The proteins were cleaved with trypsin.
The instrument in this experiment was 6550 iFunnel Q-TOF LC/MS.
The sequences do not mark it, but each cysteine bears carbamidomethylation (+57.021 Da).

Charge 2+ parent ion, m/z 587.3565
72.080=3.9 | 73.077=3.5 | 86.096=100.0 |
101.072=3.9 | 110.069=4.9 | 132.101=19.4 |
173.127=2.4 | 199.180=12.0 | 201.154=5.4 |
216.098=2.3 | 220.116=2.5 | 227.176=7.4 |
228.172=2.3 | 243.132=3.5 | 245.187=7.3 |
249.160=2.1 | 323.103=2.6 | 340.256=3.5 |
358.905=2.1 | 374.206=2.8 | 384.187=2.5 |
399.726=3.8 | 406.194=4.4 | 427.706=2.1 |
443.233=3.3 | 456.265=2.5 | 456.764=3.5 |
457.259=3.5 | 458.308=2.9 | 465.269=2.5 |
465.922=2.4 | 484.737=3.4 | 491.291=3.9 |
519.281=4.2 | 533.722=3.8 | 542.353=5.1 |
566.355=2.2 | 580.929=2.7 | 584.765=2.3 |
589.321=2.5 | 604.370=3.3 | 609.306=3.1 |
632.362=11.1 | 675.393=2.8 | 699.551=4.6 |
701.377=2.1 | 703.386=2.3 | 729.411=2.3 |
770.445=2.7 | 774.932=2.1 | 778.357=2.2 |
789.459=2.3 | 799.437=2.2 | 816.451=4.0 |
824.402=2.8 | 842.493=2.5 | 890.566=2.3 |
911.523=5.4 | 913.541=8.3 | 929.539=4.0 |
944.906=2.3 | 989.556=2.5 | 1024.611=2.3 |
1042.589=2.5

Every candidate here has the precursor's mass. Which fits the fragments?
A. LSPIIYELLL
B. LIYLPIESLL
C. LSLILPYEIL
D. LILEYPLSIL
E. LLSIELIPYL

LILEYPLSIL, choice D. Matched ions (b and y): 4 for A, 5 for B, 3 for C, 9 for D and 2 for E.

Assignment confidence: very strong
Annotated peaks:
86.096 immonium L/I
132.101 y(1)
199.180 a(2)
632.362 b(5)
227.176 b(2)
245.187 y(2)
911.523 b(8)-H2O
542.353 y(5)
406.194 int LEY
519.281 int ILEY
816.451 y(7)-H2O
929.539 b(8)
340.256 b(3)
243.132 int LE
604.370 a(5)
374.206 int YPL
842.493 b(7)
1024.611 b(9)-H2O
729.411 b(6)